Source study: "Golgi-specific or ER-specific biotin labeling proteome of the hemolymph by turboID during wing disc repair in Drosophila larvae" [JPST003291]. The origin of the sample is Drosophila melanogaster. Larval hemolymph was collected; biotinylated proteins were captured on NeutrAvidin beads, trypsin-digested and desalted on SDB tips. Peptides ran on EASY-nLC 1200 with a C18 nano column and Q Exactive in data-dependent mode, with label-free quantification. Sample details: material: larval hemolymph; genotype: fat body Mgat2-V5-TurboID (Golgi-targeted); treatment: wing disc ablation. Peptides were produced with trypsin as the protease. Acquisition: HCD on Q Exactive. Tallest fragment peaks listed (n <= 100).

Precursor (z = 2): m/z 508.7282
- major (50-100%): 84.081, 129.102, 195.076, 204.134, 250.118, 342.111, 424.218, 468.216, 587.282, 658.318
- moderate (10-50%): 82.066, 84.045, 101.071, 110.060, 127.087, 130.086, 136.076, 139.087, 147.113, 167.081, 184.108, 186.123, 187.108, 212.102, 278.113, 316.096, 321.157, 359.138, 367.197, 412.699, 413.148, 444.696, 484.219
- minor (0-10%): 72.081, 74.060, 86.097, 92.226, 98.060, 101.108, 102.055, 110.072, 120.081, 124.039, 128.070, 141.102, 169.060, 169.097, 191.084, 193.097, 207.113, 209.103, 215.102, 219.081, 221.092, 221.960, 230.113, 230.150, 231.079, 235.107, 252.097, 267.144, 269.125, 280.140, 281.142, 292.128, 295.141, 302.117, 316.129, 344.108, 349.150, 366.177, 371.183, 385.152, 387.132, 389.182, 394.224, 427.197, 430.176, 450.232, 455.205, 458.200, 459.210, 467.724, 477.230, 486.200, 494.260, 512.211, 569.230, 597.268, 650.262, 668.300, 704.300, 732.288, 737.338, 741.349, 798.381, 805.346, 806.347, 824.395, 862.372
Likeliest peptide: (+26)-QGM(ox)AYGYGK - 90%
Monoisotopic mass: 1015.4433 Da
Precursor error: -1.4 ppm
Intensity explained: 64%
Cleavages seen: 8 of 8
Protein: Larval serum protein 1 alpha chain (Lsp1alpha, P11995)
Protein positions: 214-222
Precursor neutral mass: 1015.442 Da
Fragment matches: 147.11: y1 | 204.13: y2 | 367.20: y3 | 424.22: y4 | 587.28: y5 | 658.32: y6 | 805.35: y7 | 862.37: y8 | 212.10: b2 | 359.14: b3 | 430.18: b4 | 650.26: b6 | 129.10: y1-H2O | 130.09: y1-NH3 | 186.12: y2-H2O | 187.11: y2-NH3 | 798.38: y8-CH4SO | 195.08: b2-NH3 | 295.14: b3-CH4SO | 342.11: b3-NH3 | 366.18: b4-CH4SO | 413.15: b4-NH3 | 806.35: b8-CH4SO | 127.09: a1 | 184.11: a2 | 191.08: int M(ox)A-CO | 193.10: int YG-CO | 207.11: int AY-CO | 219.08: int M(ox)A | 221.09: int YG | 235.11: int AY | 278.11: int GYG | 292.13: int AYG | 84.05: imm. Q-NH3 | 84.08: imm. K-NH3 | 101.07: imm. Q | 101.11: imm. K | 136.08: imm. Y